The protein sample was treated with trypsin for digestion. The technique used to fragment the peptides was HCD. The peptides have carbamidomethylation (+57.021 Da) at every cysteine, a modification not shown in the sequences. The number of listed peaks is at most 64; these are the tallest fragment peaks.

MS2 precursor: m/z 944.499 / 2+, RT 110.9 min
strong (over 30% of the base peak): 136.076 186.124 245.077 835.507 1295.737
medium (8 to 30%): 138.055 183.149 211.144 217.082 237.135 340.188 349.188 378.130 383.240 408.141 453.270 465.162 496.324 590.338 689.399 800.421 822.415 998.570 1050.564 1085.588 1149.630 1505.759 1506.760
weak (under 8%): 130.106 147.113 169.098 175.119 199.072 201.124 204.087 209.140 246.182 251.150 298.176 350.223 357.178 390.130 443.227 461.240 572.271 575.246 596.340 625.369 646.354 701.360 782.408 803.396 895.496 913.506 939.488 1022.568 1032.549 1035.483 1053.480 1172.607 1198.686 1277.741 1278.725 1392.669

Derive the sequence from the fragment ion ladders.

The neutral mass is 1886.983 Da for the 2+ precursor at m/z 944.499.

Beginning at water plus a proton (19.018), read the y ions from the C-terminus:
y1 147.113: +128.095 = K
y2 246.182: +99.069 = V
y3 383.240: +137.058 = H
y4 496.324: +113.084 = L/I
y5 625.369: +129.045 = E
y7 835.507: +210.138 = a gap that fits L/I + P (order open)
y8 998.570: +163.063 = Y
y10 1198.686: +200.116 = a gap that fits L/I + S, or T + V (order open)
y11 1295.737: +97.051 = P
From the last y ion up to MH+: 592.25 = a gap, left open

b ladder (N-terminus first), start = proton (1.007):
b2 245.077: +244.070 = a gap that fits D + E, or M(+15.99) + P (order open)
b3 408.141: +163.064 = Y
b4 465.162: +57.021 = G
b? 803.396: +338.234 = a gap, left open
b? 1053.480: +250.084 = a gap that fits S + Y (order open)
b? 1392.669: +339.189 = a gap, left open
b? 1505.759: +113.090 = L/I
Subtracting water and the last b ion from MH+: 364.22 = a gap, left open

Between the cleavages of b 465.162 and y 1295.737, by the precursor mass: 128.10 = K
Between the cleavages of b 803.396 and y 1198.686, by the precursor mass: 113.08 = L/I
Between the cleavages of b 803.396 and y 998.570, by the precursor mass: 87.03 = S

Putting the steps together: [244.070]YGKPLSY[210.138]ELHVK. This is not a full sequence. L stands for leucine or isoleucine, which have the same mass.

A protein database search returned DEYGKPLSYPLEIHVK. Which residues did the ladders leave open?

DE weighs 244.070, for the gap of 244.070.
PL weighs 210.137, for the gap of 210.138.
Whole peptide: calculated 1886.978 Da, measured 1886.983.

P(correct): 0.99
Annotation: 136.076 is Y immonium, 147.113 is y1+, 183.149 is int. PL-CO, 186.124 is int. GK, 201.124 is int. LS, 209.140 is int. HV-CO, 211.144 is int. PL, 217.082 is a2+, 237.135 is int. HV, 245.077 is b2+, 246.182 is y2+, 251.150 is int. IH, 298.176 is int. PLS, 340.188 is int. PLE, 349.188 is int. YGK, 383.240 is y3+, 390.130 is b3-H2O+, 408.141 is b3+, 453.270 is int. PLEI, 461.240 is int. PLSY, 465.162 is b4+, 496.324 is y4+, 575.246 is b5-H2O+, 625.369 is y5+, 689.399 is int. PLEIHV, 803.396 is b7+, 835.507 is y7+, 998.570 is y8+, 1035.483 is b9-H2O+, 1053.480 is b9+, 1198.686 is y10+, 1295.737 is y11+, 1392.669 is b12+, 1505.759 is b13+, 1506.760 is b13+ isotope